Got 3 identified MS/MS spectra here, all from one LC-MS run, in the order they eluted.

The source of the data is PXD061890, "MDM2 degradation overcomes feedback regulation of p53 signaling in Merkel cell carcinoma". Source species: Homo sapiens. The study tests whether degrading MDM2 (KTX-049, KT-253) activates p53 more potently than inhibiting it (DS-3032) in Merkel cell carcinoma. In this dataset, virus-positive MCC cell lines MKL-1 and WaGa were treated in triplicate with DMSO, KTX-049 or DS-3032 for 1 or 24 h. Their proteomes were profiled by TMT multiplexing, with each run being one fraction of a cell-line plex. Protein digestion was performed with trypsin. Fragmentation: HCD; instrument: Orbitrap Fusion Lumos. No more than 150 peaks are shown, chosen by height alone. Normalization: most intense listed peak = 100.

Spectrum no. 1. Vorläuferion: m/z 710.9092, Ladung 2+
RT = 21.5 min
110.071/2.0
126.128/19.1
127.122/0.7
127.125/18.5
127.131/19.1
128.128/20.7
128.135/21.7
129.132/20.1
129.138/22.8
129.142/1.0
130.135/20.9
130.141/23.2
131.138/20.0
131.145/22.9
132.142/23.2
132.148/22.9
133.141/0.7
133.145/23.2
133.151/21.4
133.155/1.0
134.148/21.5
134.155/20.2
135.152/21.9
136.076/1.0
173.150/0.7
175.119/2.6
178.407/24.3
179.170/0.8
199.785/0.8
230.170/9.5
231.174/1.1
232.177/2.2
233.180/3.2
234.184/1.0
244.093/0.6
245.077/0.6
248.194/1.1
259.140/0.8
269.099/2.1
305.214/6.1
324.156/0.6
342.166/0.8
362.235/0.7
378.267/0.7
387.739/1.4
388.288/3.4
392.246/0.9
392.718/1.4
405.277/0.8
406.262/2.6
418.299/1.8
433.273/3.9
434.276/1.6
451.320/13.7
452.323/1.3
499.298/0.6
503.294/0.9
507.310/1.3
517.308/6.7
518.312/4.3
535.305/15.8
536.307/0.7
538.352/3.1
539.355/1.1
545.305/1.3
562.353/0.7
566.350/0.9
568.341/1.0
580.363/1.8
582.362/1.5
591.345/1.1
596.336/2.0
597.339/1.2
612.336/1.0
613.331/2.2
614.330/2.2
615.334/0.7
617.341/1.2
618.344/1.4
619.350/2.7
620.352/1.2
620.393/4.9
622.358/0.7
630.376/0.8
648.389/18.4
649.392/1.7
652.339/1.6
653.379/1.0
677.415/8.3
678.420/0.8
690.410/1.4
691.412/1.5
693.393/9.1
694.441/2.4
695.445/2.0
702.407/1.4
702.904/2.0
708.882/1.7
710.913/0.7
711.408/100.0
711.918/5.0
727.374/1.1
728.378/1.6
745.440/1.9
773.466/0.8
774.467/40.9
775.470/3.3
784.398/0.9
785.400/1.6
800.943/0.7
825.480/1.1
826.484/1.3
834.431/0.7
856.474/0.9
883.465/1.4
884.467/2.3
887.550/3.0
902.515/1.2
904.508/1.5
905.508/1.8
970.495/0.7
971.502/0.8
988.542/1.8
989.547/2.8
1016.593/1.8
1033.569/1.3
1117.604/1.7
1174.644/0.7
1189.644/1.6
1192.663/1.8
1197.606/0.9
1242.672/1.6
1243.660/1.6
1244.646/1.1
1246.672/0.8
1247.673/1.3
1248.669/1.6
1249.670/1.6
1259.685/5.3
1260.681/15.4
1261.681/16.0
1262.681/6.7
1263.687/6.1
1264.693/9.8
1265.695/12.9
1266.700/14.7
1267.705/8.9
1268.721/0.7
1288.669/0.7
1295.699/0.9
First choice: (tmtpro)-QYMGVSK(tmtpro)
Confidence in the match: good
Share of listed intensity explained: 50% | Protein match: U3 small nucleolar RNA-associated protein 4 homolog (UTP4, Q969X6) | Organism: Homo sapiens | Measured neutral mass: 1419.804 Da
Peak annotations:
y1 451.320
y2 538.352
y4 694.441
y5 825.480
y6 988.542
b1 433.273
b2 596.336
b3 727.374
b4 784.398
b5 883.465
b6 970.495
y3-NH3 620.393
y4-NH3 677.415
a1 405.277
a2 568.341
precursor++ 710.913
imm Y 136.076
intact tag 305.214
reporter ion 126.128
reporter ion 127.122
reporter ion 127.125
reporter ion 127.131
reporter ion 128.128
reporter ion 128.135
reporter ion 129.132
reporter ion 129.138
reporter ion 129.142
reporter ion 130.135
reporter ion 130.141
reporter ion 131.138
reporter ion 131.145
reporter ion 132.142
reporter ion 132.148
reporter ion 133.141
reporter ion 133.145
reporter ion 133.151
reporter ion 133.155
reporter ion 134.148
reporter ion 134.155
reporter ion 135.152
b1 isotope 434.276
y1 isotope 452.323
y2 isotope 539.355
b2 isotope 597.339
y4-NH3 isotope 678.420
y4 isotope 695.445
b6 isotope 971.502

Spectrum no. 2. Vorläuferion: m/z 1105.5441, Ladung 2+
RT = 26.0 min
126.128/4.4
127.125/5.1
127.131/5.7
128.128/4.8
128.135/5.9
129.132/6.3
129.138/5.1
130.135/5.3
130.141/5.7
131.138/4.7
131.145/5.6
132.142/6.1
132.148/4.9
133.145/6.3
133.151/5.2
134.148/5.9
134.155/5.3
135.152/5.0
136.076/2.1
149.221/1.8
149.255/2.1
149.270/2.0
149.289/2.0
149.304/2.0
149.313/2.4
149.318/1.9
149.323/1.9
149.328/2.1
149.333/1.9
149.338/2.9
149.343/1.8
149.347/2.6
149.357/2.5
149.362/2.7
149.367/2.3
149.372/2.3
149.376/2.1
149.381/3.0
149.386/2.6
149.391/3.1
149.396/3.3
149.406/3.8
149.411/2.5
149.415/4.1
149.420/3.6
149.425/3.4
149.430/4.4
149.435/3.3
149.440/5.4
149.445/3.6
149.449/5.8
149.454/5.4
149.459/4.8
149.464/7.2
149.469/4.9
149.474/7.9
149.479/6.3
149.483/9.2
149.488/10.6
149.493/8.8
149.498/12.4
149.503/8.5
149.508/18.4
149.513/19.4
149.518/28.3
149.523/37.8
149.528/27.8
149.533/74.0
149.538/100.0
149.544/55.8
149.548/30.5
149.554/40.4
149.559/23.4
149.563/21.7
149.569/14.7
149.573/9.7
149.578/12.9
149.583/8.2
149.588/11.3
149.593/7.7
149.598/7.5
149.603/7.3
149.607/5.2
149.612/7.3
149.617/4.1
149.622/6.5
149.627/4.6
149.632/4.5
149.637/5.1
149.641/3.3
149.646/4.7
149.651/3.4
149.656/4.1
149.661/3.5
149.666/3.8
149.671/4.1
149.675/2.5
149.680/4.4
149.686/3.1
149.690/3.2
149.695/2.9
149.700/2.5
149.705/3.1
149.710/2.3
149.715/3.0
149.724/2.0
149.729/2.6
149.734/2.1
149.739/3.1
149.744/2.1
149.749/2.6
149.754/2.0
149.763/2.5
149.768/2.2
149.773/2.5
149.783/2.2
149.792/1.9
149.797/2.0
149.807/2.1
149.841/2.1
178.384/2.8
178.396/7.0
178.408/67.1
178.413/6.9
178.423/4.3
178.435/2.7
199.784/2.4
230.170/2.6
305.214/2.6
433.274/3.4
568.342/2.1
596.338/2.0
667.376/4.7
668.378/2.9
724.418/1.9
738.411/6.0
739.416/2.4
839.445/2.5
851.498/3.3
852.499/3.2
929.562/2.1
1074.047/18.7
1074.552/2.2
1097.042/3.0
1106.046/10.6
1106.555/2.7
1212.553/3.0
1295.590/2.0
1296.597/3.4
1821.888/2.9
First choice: (tmtpro)-GAYAAIM(ox)EEDDEGSK(tmtpro)
Confidence in the match: good
Share of listed intensity explained: 13% | Protein match: Chromodomain-helicase-DNA-binding protein 8 (CHD8, Q9HCK8) | Organism: Homo sapiens | Measured neutral mass: 2209.074 Da
Peak annotations:
y4 724.418
y5 839.445
y8 1212.553
b2 433.274
b3 596.338
b4 667.376
b5 738.411
b6 851.498
y9-CH4SO 1295.590
a3 568.342
precursor-NH3++ 1097.042
imm Y 136.076
intact tag 305.214
reporter ion 126.128
reporter ion 127.125
reporter ion 127.131
reporter ion 128.128
reporter ion 128.135
reporter ion 129.132
reporter ion 129.138
reporter ion 130.135
reporter ion 130.141
reporter ion 131.138
reporter ion 131.145
reporter ion 132.142
reporter ion 132.148
reporter ion 133.145
reporter ion 133.151
reporter ion 134.148
reporter ion 134.155
reporter ion 135.152
b4 isotope 668.378
b5 isotope 739.416
b6 isotope 852.499

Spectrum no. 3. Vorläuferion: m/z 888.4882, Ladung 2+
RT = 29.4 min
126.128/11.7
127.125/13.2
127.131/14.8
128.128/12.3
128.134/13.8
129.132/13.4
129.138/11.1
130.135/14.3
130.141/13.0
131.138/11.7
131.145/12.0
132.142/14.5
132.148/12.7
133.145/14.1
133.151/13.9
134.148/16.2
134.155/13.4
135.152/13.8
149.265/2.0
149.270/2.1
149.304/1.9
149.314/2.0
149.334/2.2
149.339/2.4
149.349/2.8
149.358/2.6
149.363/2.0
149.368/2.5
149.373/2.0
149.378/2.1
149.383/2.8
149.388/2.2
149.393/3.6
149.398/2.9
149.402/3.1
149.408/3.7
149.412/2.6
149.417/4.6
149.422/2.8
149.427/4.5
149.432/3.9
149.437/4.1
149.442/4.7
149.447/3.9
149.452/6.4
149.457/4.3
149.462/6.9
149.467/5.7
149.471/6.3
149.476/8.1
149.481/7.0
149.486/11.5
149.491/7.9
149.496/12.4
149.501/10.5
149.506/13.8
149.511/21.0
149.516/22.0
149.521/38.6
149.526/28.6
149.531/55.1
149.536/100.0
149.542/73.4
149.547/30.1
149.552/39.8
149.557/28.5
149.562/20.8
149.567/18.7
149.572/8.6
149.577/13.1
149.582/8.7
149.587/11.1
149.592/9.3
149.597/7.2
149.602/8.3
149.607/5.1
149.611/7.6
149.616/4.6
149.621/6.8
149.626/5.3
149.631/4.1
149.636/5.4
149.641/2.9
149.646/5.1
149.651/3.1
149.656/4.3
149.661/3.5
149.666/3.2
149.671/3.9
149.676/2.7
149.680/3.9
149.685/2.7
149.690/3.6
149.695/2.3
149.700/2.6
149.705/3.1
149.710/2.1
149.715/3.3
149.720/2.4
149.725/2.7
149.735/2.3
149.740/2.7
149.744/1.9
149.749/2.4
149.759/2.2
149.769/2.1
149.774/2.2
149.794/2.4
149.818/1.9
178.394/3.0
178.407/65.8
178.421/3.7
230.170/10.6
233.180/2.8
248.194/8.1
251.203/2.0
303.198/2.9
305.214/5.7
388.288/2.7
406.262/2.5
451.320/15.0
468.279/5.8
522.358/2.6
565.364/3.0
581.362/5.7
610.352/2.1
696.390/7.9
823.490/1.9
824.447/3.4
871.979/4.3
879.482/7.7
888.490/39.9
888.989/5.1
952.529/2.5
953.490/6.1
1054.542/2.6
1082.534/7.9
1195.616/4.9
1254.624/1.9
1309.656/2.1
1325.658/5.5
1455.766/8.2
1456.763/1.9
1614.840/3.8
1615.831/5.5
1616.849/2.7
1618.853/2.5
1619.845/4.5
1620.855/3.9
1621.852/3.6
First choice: (tmtpro)-TGFVDETEAAK(tmtpro)
Confidence in the match: good
Share of listed intensity explained: 25% | Protein match: FIGNL1-interacting regulator of recombination and mitosis (FIRRM, Q9NSG2) | Organism: Homo sapiens | Measured neutral mass: 1774.962 Da
Peak annotations:
y1 451.320
y2 522.358
y5 823.490
y6 952.529
b1 406.262
b3 610.352
b5 824.447
b6 953.490
b7 1054.542
b9 1254.624
b10 1325.658
precursor-H2O++ 879.482
precursor++ 888.490
intact tag 305.214
reporter ion 126.128
reporter ion 127.125
reporter ion 127.131
reporter ion 128.128
reporter ion 128.134
reporter ion 129.132
reporter ion 129.138
reporter ion 130.135
reporter ion 130.141
reporter ion 131.138
reporter ion 131.145
reporter ion 132.142
reporter ion 132.148
reporter ion 133.145
reporter ion 133.151
reporter ion 134.148
reporter ion 134.155
reporter ion 135.152
precursor++ isotope 888.989